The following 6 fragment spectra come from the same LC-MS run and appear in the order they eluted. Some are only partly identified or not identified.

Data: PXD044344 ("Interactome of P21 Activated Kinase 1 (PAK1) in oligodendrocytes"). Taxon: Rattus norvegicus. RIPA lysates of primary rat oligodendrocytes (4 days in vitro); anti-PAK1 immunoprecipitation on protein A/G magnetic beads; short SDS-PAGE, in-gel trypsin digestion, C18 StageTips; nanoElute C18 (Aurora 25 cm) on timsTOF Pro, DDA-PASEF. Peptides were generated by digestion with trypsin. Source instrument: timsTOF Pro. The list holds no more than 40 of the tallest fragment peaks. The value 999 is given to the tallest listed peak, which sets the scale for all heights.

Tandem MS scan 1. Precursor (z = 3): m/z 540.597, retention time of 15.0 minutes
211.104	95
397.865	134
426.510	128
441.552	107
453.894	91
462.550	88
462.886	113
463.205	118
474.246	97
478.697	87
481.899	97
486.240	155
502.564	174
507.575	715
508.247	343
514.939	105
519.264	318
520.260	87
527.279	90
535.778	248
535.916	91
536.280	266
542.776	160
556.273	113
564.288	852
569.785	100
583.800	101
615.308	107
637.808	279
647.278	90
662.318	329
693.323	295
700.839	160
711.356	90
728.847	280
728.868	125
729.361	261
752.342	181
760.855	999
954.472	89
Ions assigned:
* 760.855 = y(13)++
* 564.288 = y(10)++
* 507.575 = y(13)+++
* 519.264 = prec-CH4SO+++
* 637.808 = y(11)++
* 536.280 = y(9)++ 13C
* 535.778 = y(9)++
* 752.342 = y(13)-NH3++
* 647.278 = b(6)
Likeliest peptide: VYT[Dehydrated]M[Oxidation]GPPREELSSR
Estimated confidence: tentative

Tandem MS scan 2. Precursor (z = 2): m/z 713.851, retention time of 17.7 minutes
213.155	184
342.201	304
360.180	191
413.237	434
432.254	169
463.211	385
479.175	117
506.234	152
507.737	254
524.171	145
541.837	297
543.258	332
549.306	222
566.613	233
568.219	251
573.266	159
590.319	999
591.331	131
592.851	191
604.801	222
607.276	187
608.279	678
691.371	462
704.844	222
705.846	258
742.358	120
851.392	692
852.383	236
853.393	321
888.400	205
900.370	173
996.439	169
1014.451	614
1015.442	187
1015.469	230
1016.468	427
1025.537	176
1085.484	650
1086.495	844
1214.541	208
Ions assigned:
* 590.319 = y(5)
* 1086.495 = y(9) 13C
* 851.392 = y(7)
* 1085.484 = y(9)
* 1014.451 = y(8)
* 691.371 = y(6)
* 413.237 = b(4)
* 543.258 = y(9)++
* 342.201 = b(3)
* 507.737 = y(8)++
* 704.844 = prec-H2O++
* 1214.541 = y(10)
* 432.254 = y(3)
* 996.439 = y(8)-H2O
Likeliest peptide: VIEAYC[Carbamidomethyl]TSAK[Formyl]TR
Estimated confidence: tentative
Not ruled out: VIEAYC[Carbamidomethyl]TSAKT[Formyl]R (doubtful)
Organism: Rattus norvegicus

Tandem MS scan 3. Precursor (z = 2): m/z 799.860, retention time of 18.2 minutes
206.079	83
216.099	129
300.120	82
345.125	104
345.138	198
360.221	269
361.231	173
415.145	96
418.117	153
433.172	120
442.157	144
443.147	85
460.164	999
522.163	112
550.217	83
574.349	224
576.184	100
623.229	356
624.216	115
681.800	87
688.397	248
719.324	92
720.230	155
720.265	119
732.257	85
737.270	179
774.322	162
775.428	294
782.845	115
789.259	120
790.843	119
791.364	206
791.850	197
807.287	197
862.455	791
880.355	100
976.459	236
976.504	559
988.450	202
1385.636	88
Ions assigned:
* 460.164 = b(4)
* 862.455 = y(8)
* 976.504 = y(9)
* 623.229 = b(5)
* 775.428 = y(7)
* 360.221 = y(3)
* 688.397 = y(6)
* 574.349 = y(5)
* 791.364 = prec-NH3++
* 345.138 = b(3)
* 807.287 = b(7)-NH3
* 737.270 = b(6)
* 442.157 = b(4)-H2O
* 216.099 = b(2)
* 719.324 = y(13)-NH3++
Likeliest peptide: [Carbamidomethyl]-SAEDYNSSNTLNVK
Estimated confidence: leaning

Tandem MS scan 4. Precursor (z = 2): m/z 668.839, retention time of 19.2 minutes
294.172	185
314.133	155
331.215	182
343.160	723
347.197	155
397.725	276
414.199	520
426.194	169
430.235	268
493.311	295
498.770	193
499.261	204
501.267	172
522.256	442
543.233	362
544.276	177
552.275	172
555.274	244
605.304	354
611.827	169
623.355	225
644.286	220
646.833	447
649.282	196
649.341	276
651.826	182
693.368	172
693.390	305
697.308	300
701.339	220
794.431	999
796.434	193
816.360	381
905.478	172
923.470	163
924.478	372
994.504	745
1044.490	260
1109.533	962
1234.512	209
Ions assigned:
* 794.431 = y(7)
* 1109.533 = y(10)
* 994.504 = y(9)
* 343.160 = b(3)
* 414.199 = b(4)
* 522.256 = b(10)++
* 543.233 = b(5)
* 693.390 = y(6)
* 697.308 = b(7)-H2O
* 493.311 = y(4)
* 397.725 = y(7)++
* 555.274 = y(10)++
* 644.286 = b(6)
* 905.478 = y(8)-H2O
* 923.470 = y(8)
* 347.197 = y(6)++
Likeliest peptide: [Carbamidomethyl]-AVDAETAEKAFK
Estimated confidence: leaning

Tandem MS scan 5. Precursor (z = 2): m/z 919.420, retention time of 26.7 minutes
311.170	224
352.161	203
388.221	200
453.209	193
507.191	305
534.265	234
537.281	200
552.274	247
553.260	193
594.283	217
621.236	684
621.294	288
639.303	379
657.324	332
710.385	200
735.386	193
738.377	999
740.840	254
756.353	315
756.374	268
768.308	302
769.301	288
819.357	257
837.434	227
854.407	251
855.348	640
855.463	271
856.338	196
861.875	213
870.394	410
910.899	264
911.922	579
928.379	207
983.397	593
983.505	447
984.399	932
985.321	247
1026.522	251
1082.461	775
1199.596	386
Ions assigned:
* 738.377 = b(8)-H2O
* 1082.461 = y(9)
* 621.236 = y(5)
* 855.348 = y(7)
* 983.397 = y(8)
* 983.505 = b(10)
* 1199.596 = b(12)-H2O
* 639.303 = b(7)-H2O
* 657.324 = b(7)
* 507.191 = y(4)
* 768.308 = y(6)
* 855.463 = b(9)
* 756.374 = b(8)
* 910.899 = prec-NH3++
* 819.357 = y(15)++
* 552.274 = b(6)-H2O
* 837.434 = b(9)-H2O
* 311.170 = b(3)-H2O
* 553.260 = b(6)-NH3
* 735.386 = b(14)-H2O++
Likeliest peptide: VTQGT[Dehydrated]TSVVQSFNRGDC[Carbamidomethyl]
Estimated confidence: tentative
Not ruled out: VTQGTT[Dehydrated]SVVQSFNRGDC[Carbamidomethyl] (doubtful); VT[Dehydrated]QGTTSVVQSFNRGDC[Carbamidomethyl] (doubtful)

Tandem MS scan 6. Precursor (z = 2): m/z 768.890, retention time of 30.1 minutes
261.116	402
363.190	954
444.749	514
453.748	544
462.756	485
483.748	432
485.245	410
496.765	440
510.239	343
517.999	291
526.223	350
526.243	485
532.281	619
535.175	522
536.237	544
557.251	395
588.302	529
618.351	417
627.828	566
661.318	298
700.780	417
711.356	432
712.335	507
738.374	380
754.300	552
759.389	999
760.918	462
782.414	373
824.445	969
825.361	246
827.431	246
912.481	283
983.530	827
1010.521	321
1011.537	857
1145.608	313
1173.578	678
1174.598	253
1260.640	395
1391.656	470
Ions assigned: -
Likeliest peptide: no confident match